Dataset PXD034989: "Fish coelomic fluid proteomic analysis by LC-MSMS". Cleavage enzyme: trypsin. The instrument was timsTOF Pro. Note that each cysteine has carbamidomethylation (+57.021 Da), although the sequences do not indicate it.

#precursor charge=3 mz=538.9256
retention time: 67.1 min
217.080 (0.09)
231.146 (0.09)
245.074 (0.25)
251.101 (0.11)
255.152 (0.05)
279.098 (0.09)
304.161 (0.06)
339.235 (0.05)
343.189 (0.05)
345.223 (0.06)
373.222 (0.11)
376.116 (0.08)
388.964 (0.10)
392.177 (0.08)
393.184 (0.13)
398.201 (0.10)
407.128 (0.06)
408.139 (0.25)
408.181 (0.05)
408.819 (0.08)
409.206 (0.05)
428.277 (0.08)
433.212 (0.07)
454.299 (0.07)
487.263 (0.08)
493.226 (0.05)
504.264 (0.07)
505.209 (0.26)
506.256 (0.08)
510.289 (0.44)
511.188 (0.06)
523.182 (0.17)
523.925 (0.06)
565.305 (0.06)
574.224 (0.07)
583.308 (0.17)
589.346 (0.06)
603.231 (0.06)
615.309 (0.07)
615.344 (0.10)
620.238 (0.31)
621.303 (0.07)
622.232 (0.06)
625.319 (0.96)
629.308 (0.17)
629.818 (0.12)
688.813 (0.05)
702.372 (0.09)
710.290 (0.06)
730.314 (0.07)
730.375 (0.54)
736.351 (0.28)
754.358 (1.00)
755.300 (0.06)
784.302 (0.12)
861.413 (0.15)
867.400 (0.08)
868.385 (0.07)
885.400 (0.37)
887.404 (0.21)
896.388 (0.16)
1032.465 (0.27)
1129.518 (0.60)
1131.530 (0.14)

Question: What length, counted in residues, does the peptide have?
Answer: Peptide length = 13 residues.

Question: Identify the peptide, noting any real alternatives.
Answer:
1) DELKPFMEDYLSK (confidence 99%)

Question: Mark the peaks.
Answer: 510.289: y4; 625.319: y5; 754.358: y6; 885.400: y7; 1032.465: y8; 1129.518: y9; 629.308: y10++; 245.074: b2; 583.308: b5; 730.375: b6; 861.413: b7; 304.161: y5-H2O++; 736.351: y6-H2O; 867.400: y7-H2O; 217.080: a2; 251.101: internal DY-CO; 279.098: internal DY; 339.235: internal LKP; 373.222: internal KPF; 376.116: internal MED; 392.177: internal DYL; 408.139: internal EDY; 504.264: internal KPFM; 505.209: internal PFME; 523.182: internal FMED; 620.238: internal PFMED

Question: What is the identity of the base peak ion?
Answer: m/z 754.358 is y6: the last 6 residues (EDYLSK), charge 1+.

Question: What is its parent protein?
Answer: Apolipoprotein A-I-2-like (LOC113058252, A0A6P6LEJ7, Carassius auratus), residues 133 to 145.

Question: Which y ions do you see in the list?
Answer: y4, y5, y6, y7, y8, y9 and y10.